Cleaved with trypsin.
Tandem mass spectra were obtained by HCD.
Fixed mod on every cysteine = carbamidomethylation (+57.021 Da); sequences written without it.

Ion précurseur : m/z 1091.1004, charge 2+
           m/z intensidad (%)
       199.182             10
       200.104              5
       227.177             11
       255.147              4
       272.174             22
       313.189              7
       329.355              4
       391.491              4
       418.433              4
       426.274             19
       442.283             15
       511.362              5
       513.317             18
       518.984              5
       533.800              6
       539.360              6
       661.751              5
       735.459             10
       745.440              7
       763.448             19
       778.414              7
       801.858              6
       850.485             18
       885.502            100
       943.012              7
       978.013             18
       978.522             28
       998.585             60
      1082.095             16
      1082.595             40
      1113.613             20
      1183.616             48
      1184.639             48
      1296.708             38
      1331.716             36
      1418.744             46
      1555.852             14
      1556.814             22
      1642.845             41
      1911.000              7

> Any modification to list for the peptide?
No modifications to list.

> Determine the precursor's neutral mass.
The value is 2180.186 Da, the product of (m/z − 1.00728) and 2.

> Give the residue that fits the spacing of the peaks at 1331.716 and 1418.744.
Measured gap 87.028 versus residue mass 87.032: a match to serine (S).

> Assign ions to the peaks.
y(2) (272.174), y(4) (442.283), y(5) (513.317), y(8) (885.502), y(9) (998.585), y(10) (1113.613), y(11) (1184.639), y(12) (1331.716), y(13) (1418.744), y(14)^2+ (778.414), y(15) (1642.845), y(18)^2+ (978.013), b(2) (227.177), b(4) (426.274), b(5) (539.360), b(7) (763.448), b(8) (850.485), b(11) (1183.616), b(12) (1296.708), y(2)-NH3 (255.147), b(7)-H2O (745.440), a(2) (199.182), a(5) (511.362), a(7) (735.459), p-H2O^2+ (1082.095), p-NH3^2+ (1082.595), int AQ (200.104), int IAQ (313.189), y(18)^2+ M+1 (978.522)

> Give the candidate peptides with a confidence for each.
IIAQLSHSFADIPFQAGLPR
Est. probability: 0.99

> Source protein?
Protein DBF4 homolog B (DBF4B, Q8NFT6), residues 336 to 355.

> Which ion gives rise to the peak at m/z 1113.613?
m/z 1113.613 corresponds to y(10), i.e. the last 10 residues (DIPFQAGLPR), charge 1+.